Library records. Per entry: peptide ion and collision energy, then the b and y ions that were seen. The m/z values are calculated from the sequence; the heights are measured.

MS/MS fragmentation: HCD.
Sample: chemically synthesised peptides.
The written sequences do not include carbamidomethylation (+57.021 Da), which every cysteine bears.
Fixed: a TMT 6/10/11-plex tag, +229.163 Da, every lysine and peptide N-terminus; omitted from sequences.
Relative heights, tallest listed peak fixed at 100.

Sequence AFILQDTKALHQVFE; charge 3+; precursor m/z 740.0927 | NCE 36
917.529=14 = b6+
913.040=5 = b12++
849.011=24 = b11++
802.502=5 = b5+
780.482=100 = b10++
723.940=89 = b9++
688.421=35 = b8++
674.444=27 = b4+
659.315=8 = y5+
651.374=2 = y9++
561.360=39 = b3+
522.256=3 = y4+
448.276=18 = b2+
330.161=2 = y5++
301.207=11 = b1+
295.129=16 = y2+
148.060=4 = y1+

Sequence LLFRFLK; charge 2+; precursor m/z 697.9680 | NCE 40
1052.682=26 = y6+
1019.660=20 = b6+
939.598=16 = y5+
906.576=14 = b5+
792.529=8 = y4+
759.508=35 = b4+
636.428=59 = y3+
603.407=33 = b3+
526.845=12 = y6++
489.360=34 = y2+
470.303=10 = y5++
456.338=83 = b2+
453.792=4 = b5++
396.768=5 = y4++
380.258=8 = b4++
376.276=81 = y1+
343.254=100 = b1+

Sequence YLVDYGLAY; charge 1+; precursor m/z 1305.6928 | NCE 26
1124.619=92 = b8+
1053.582=91 = b7+
940.498=49 = b6+
913.467=1 = y8+
883.476=46 = b5+
720.413=100 = b4+
605.386=38 = b3+
506.318=24 = b2+
393.234=13 = b1+

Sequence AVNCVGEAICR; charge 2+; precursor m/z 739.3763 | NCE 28
1303.634=9 = b10+
1177.545=43 = y10+
1078.477=40 = y9+
1030.519=36 = b8+
964.434=15 = y8+
959.482=67 = b7+
830.439=16 = b6+
804.403=21 = y7+
773.418=37 = b5+
705.335=34 = y6+
674.349=43 = b4+
519.271=90 = y4+
514.319=31 = b3+
448.234=6 = y3+
400.276=73 = b2+
335.150=18 = y2+
301.207=100 = b1+
175.119=70 = y1+

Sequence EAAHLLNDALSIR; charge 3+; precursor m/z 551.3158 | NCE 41
1014.594=5 = y9+
901.510=17 = y8+
788.426=20 = y7+
751.430=1 = b5+
674.383=8 = y6+
639.356=8 = b10++
638.346=26 = b4+
582.814=1 = b9++
559.356=26 = y5+
547.296=4 = b8++
501.287=100 = b3+
489.782=1 = b7++
488.319=5 = y4+
430.250=23 = b2+
376.219=6 = b5++
375.235=4 = y3+
359.213=7 = b1+
319.677=47 = b4++
288.203=2 = y2+
175.119=12 = y1+

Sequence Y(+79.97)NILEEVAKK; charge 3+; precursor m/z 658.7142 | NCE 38
1274.808=5 = y7+
1241.602=6 = b8+
1170.565=10 = b7+
1071.496=22 = b6+
1032.682=8 = y5+
942.453=28 = b5+
903.639=13 = y4+
813.411=36 = b4+
804.571=39 = y3+
799.933=27 = b9++
751.471=27 = y9++
733.534=22 = y2+
700.327=67 = b3+
694.450=28 = y8++
637.908=58 = y7++
587.243=42 = b2+
581.366=45 = y6++
516.845=72 = y5++
473.200=34 = b1+
452.323=100 = y4++
402.789=57 = y3++
376.276=86 = y1+
367.270=24 = y2++

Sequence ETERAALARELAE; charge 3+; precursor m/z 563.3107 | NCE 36
943.521=50 = y9+
872.484=47 = y8+
801.446=47 = y7+
688.362=53 = y6+
665.360=76 = y12++
617.325=15 = y5+
589.303=50 = b3+
550.315=88 = y10++
536.303=47 = b8++
500.785=32 = b7++
460.260=26 = b2+
444.243=18 = b6++
373.206=100 = b4++
359.213=47 = b1+
219.098=50 = y2+
148.060=94 = y1+

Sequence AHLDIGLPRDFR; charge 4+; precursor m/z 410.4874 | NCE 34
836.483=1 = b6+
690.368=2 = y5+
666.377=7 = b4+
601.338=9 = y10++
551.350=2 = b3+
544.796=44 = y9++
487.283=51 = y8++
446.914=2 = y11+++
439.921=2 = b10+++
438.266=96 = b2+
437.214=4 = y3+
430.741=26 = y7++
418.745=11 = b6++
402.230=2 = y6++
390.234=1 = b5++
345.688=7 = y5++
333.692=46 = b4++
322.187=100 = y2+
301.207=52 = b1+
276.179=4 = b3++
219.637=29 = b2++
175.119=11 = y1+